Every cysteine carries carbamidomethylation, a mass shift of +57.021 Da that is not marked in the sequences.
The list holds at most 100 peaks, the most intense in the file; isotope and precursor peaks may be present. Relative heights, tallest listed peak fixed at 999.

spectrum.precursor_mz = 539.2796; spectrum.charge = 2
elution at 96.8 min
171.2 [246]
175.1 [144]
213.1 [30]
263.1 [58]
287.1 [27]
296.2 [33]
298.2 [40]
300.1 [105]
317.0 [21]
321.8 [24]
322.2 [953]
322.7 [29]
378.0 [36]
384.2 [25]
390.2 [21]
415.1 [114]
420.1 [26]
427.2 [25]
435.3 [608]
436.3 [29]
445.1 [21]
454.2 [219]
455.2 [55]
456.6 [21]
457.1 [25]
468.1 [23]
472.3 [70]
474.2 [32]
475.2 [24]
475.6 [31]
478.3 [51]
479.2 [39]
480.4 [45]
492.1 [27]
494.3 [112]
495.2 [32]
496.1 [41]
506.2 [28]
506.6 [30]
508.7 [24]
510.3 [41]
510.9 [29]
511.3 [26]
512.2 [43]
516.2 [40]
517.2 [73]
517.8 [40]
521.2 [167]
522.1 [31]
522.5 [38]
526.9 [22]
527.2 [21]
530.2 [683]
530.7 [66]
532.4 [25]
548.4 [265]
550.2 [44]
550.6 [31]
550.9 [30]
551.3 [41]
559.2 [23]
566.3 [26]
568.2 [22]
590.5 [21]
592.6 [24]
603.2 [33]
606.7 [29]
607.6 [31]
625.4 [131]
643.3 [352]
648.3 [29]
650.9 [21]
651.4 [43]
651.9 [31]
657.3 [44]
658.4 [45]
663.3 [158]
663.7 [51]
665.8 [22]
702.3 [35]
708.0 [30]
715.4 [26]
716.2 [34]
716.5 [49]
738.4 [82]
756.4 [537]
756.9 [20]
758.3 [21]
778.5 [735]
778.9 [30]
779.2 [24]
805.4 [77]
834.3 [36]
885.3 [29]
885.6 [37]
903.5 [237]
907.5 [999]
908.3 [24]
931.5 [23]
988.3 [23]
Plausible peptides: {"GLEDDLLFR": "99%"}
Modified residues: none
Chemical formula: C48H76N12O16
Backbone bonds with an ion: 7 of 8
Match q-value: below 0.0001
Measured neutral mass: 1076.545 Da
Assigned peaks: 175.1 [y1], 322.2 [y2], 435.3 [y3], 548.4 [y4], 663.3 [y5], 778.5 [y6], 907.5 [y7], 454.2 [y7++], 171.2 [b2], 300.1 [b3], 415.1 [b4], 643.3 [b6], 756.4 [b7], 903.5 [b8], 512.2 [b5-H2O], 625.4 [b6-H2O], 738.4 [b7-H2O], 436.3 [y3 isotope], 908.3 [y7 isotope]

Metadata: The sample was obtained from Prymnesium parvum. Sample details: strain: 12B1; material: lyophilized cell pellet; extract: tryptic peptides (urea/SDS lysate). Enzymatic digestion was performed using trypsin. Instrument = Orbitrap Fusion; fragmentation = CID. Fragment tolerance: 0.5 m/z.